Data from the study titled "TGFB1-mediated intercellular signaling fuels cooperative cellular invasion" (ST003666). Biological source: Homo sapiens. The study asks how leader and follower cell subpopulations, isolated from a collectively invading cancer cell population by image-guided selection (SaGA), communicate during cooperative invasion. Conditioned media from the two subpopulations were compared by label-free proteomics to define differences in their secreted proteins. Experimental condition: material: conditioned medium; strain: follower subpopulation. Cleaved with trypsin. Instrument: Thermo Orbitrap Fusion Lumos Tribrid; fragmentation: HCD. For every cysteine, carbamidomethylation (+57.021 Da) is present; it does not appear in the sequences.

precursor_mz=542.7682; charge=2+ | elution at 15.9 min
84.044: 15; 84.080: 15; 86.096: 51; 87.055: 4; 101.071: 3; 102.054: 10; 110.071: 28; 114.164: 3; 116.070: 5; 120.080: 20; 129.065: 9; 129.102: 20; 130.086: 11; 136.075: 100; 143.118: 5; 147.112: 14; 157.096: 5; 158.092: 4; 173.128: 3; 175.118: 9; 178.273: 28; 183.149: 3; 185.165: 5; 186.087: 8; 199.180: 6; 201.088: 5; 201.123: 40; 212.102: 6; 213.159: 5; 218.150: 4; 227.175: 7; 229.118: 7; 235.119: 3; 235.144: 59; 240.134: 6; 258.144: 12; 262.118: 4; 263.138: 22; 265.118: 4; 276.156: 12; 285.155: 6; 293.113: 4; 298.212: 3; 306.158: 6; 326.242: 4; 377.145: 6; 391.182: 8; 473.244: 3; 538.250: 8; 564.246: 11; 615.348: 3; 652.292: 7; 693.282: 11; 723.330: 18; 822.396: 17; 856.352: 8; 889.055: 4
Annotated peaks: 147.112 is y1, 276.156 is y2, 391.182 is y3, 538.250 is y4, 652.292 is y5, 723.330 is y6, 822.396 is y7, 263.138 is b2, 129.102 is y1-H2O, 130.086 is y1-NH3, 258.144 is y2-H2O, 235.144 is a2, 158.092 is internal AN-CO, 186.087 is internal AN, 262.118 is internal NF, 285.155 is internal VAN, 377.145 is internal NFD, 84.044 is immonium E-H2O, 84.080 is immonium K-NH3, 87.055 is immonium N, 102.054 is immonium E, 120.080 is immonium F, 136.075 is immonium Y
Peptide call: VYVANFDEK (almost certain)
PTMs: none
Molecular formula: C50H73N11O16
Theoretical neutral mass: 1083.5237 Da
Precursor error: -1.7 ppm
Source protein: Rab GDP dissociation inhibitor beta (GDI2, P50395)
Protein positions: 145-153
Protein's organism: Homo sapiens
Neutral mass: 1083.522 Da